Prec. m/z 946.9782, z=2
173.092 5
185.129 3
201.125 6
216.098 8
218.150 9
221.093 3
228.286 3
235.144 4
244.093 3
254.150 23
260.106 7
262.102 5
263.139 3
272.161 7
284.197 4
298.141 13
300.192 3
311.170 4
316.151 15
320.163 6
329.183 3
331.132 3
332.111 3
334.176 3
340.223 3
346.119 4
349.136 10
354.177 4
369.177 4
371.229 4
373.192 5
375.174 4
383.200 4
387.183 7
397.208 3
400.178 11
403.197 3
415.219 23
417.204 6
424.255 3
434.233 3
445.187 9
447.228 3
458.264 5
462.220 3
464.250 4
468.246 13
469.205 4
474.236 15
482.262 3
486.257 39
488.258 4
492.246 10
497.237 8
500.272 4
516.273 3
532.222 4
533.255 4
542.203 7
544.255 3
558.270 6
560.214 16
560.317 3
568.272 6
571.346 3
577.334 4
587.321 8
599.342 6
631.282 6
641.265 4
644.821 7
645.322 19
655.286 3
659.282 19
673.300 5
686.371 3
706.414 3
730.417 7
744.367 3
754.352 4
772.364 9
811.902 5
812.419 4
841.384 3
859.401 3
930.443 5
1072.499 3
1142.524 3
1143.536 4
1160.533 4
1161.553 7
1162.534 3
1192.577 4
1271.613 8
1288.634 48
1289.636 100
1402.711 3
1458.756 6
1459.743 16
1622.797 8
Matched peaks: 1288.63 = y11, 254.15 = b3-H2O, 474.24 = b5-H2O, 492.25 = b5, 218.15 = y2, 587.32 = b6-H2O, 1271.61 = y11-NH3, 272.16 = b3, 644.82 = y11++, 730.42 = y6, 201.13 = y2-NH3, 320.16 = int. VYG, 173.09 = b2, 464.25 = y8-NH3++, 334.18 = int. YGI
ID: ATVYGIPSC(cam)VDRENIAK
Probability correct: 90%
PTMs: carbamidomethylation on C9; Calculated monoisotopic mass: 1891.9462 Da; Precursor mass error: -2.3 ppm; Intensity explained: 21%; Backbone bonds with an ion: 6 of 16; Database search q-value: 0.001; Residues the ladder does not order: A1-T2, Y4-G5, P7-D11, R12-I15, A16-K17

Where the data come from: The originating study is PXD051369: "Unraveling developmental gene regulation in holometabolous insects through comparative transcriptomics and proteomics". The sample was taken from Bombyx mori. Sample details: material: whole animal; time: egg, freshly laid (white); stage: egg. The enzyme used for digestion was trypsin. Fragmentation was carried out by HCD, with Orbitrap Exploris 480 as the instrument.